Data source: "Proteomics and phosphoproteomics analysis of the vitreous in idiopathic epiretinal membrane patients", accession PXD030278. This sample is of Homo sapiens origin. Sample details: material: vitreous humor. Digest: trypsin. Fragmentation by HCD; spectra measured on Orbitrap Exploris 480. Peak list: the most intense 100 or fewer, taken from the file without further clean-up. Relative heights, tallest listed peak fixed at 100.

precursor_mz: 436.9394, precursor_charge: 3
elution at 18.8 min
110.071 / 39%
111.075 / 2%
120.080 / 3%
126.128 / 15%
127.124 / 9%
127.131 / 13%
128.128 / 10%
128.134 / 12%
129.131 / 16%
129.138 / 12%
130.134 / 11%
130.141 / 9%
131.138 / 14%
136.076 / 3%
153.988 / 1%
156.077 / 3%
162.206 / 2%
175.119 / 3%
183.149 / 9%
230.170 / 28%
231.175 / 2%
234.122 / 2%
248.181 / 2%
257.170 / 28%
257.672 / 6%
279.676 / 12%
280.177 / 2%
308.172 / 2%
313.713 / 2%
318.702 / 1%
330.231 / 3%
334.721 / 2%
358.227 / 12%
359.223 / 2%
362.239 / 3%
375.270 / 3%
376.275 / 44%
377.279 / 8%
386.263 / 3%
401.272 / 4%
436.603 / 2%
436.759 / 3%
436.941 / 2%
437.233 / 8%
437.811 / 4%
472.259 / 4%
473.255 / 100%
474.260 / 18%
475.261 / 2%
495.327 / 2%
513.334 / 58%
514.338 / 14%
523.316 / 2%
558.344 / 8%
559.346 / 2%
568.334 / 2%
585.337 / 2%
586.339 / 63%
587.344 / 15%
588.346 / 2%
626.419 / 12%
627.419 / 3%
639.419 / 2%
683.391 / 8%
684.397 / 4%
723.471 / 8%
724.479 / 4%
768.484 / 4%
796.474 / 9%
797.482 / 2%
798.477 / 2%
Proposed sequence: [+229.1629]-QDIPIHK[+229.1629] - 0.99
Modified residues: a TMT 6/10/11-plex tag on the N-terminus and a TMT 6/10/11-plex tag on K7 | Chemical formula: C54[13C]8H103N13[15N]2O15 | Share of listed intensity explained: 88% | Backbone bonds with an ion: 6 of 6 | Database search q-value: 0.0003 | Organism: Homo sapiens | Observed mass: 1307.796 Da | Order taken from the database: none
Fragment annotation: 110.07 H immonium, 111.08 H immonium M+1, 126.13 reporter, 127.12 reporter, 127.13 reporter, 128.13 reporter, 128.13 reporter, 129.13 reporter, 129.14 reporter, 130.13 reporter, 130.14 reporter, 131.14 reporter, 230.17 intact tag, 231.18 intact tag M+1, 257.17 y2++, 257.67 y2++ M+1, 313.71 y3++, 330.23 a1+, 358.23 b1+, 362.24 y4++, 376.28 y1+, 377.28 y1+ M+1, 436.94 prec+++, 473.26 b2+, 474.26 b2+ M+1, 475.26 b2+ M+2, 495.33 y2-H2O+, 513.33 y2+, 514.34 y2+ M+1, 558.34 a3+, 559.35 a3+ M+1, 568.33 b3-H2O+, 586.34 b3+, 587.34 b3+ M+1, 588.35 b3+ M+2, 626.42 y3+, 627.42 y3+ M+1, 683.39 b4+, 684.40 b4+ M+1, 723.47 y4+, 724.48 y4+ M+1, 768.48 a5+, 796.47 b5+, 797.48 b5+ M+1